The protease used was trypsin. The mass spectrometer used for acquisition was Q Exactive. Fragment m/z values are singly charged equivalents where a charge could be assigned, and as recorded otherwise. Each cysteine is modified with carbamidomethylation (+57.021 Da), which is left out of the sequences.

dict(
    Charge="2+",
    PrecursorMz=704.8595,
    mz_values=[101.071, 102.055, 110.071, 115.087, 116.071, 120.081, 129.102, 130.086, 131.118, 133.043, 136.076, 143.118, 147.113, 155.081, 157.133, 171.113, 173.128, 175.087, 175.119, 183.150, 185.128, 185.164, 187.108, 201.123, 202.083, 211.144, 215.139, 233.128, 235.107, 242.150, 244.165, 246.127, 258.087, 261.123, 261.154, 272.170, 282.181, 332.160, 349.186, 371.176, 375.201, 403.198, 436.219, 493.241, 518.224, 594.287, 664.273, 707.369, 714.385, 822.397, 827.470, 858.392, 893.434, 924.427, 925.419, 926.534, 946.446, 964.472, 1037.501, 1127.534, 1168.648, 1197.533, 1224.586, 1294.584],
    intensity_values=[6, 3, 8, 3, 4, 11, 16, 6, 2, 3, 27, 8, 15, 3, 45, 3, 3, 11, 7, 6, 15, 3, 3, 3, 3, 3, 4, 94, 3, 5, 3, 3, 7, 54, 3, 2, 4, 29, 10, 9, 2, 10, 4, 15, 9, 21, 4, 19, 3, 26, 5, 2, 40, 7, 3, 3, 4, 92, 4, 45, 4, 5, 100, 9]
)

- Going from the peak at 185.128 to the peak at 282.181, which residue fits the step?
  Measured gap 97.053 versus residue mass 97.053: a match to proline (P).

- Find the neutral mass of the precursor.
  (m/z − 1.00728) × 2 = 1407.704 Da.

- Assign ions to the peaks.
  147.11 [y1], 349.19 [y2], 436.22 [y3], 493.24 [y4], 594.29 [y5], 707.37 [y6], 822.40 [y7], 893.43 [y8], 964.47 [y9], 1127.53 [y10], 1224.59 [y11], 185.13 [b2], 282.18 [b3], 129.10 [y1-H2O], 130.09 [y1-NH3], 332.16 [y2-NH3], 157.13 [a2], 183.15 [internal LP-CO], 211.14 [internal LP], 215.14 [internal LT], 233.13 [internal PY-CO], 235.11 [internal YA], 261.12 [internal PY], 403.20 [internal PYAA], 518.22 [internal PYAAD], 136.08 [immonium Y]

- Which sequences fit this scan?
  1. ALPYAADLTGSW[Oxidation]K - 90%

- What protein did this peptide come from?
  Apolipoprotein Bb, tandem duplicate 1 isoform X1 (apobb.1, A0A8M2B7H0), residues 1702 to 1714.